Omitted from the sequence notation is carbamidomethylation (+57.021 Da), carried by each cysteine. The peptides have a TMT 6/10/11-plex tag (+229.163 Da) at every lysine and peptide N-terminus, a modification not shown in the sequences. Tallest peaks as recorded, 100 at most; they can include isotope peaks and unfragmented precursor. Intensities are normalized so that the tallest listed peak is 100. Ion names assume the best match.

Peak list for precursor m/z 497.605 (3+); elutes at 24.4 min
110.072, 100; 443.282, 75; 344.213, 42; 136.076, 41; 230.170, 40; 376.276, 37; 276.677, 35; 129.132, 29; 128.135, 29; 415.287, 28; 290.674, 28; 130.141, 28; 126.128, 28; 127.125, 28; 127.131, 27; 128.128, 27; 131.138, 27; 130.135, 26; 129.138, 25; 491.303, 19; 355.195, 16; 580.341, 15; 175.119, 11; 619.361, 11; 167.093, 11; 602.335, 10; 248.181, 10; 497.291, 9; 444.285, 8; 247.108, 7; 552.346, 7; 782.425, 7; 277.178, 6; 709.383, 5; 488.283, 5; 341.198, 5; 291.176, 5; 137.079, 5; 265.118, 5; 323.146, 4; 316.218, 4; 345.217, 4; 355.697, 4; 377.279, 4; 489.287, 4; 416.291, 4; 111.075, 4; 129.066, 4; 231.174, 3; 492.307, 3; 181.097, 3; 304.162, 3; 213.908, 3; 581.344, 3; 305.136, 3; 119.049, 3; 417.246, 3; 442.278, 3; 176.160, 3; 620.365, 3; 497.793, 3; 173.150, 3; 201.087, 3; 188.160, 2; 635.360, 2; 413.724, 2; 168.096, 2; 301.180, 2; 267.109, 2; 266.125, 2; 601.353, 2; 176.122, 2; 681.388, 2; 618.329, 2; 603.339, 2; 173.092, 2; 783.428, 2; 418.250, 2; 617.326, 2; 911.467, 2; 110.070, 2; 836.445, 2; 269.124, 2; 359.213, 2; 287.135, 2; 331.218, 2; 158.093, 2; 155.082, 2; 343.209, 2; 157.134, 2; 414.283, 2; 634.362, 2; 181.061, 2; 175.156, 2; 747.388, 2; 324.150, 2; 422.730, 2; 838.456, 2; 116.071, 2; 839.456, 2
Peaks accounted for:
376.276,y1 +K
491.303,y2 +D
619.361,y3 +Q
782.425,y4 +Y
911.467,y5 +E
344.213,b1 +N
443.282,b2 +V
580.341,b3 +H
290.674,b3++
709.383,b4 +E
355.195,b4++
601.353,y3-H2O
602.335,y3-NH3
301.180,y3-H2O++
316.218,a1
415.287,a2
552.346,a3
681.388,a4
267.109,int(HE)
110.072,imm. H
136.076,imm. Y
230.170,cleaved tag
126.128,tag reporter
127.125,tag reporter
127.131,tag reporter
128.128,tag reporter
128.135,tag reporter
129.132,tag reporter
129.138,tag reporter
130.135,tag reporter
130.141,tag reporter
131.138,tag reporter
111.075,imm. H iso1
137.079,imm. Y iso1
231.174,cleaved tag iso1
291.176,b3++ iso1
345.217,b1 iso1
355.697,b4++ iso1
377.279,y1 iso1
416.291,a2 iso1
444.285,b2 iso1
492.307,y2 iso1
581.344,b3 iso1
603.339,y3-NH3 iso1
620.365,y3 iso1
783.428,y4 iso1
Candidate sequences: {"NVHEYQDK": "high"}
Mods: only the fixed ones | Molecular formula: C60[13C]8H105N15[15N]2O20 | Monoisotopic mass: 1489.7931 Da | Backbone bonds with an ion: 7 of 7 | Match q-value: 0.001

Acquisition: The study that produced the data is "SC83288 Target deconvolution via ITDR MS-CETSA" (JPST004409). The specimen is from Plasmodium falciparum. Sample details: run type: fraction series; material: live cells; treatment: SC83288 dose series and vehicle (DMSO); thermal challenge temperature: 37 °C; TMT channels: 10-point SC83288 concentration range and DMSO; fraction: 8. The enzyme used for digestion was trypsin. Spectra were recorded on Q Exactive using HCD fragmentation.